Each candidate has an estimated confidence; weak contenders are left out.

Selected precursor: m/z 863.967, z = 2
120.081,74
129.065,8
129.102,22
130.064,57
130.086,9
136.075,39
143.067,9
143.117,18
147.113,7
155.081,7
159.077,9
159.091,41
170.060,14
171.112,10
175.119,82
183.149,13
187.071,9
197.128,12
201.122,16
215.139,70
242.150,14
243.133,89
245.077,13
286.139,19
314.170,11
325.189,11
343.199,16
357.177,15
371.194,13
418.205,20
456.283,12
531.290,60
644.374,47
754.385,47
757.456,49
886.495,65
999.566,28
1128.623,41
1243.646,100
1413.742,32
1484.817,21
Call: LEAGIDELELIIQDR (prob. 99%)
Molecular formula: C75H127N19O27 | Calculated mass: 1725.9149 Da | Share of listed intensity explained: 67% | Cleavages seen: 12 of 14 | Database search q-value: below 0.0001 | Stretches of unproven order: L1-E2, Q13-D14
Fragment ions:
  175.119 y1
  418.205 y3
  531.290 y4
  644.374 y5
  757.456 y6
  886.495 y7
  999.566 y8
  1128.623 y9
  1243.646 y10
  1413.742 y12
  1484.817 y13
  243.133 b2
  314.170 b3
  371.194 b4
  215.139 a2
  343.199 a4
  129.065 internal AG
  143.117 internal GI-CO
  171.112 internal GI
  242.150 internal IQ
  245.077 internal DE
  286.139 internal GID
  357.177 internal IQD

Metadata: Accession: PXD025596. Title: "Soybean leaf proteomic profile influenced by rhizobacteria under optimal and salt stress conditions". The sample comes from Glycine max. Digestion enzyme: trypsin. For these measurements the instrument was Q Exactive HF.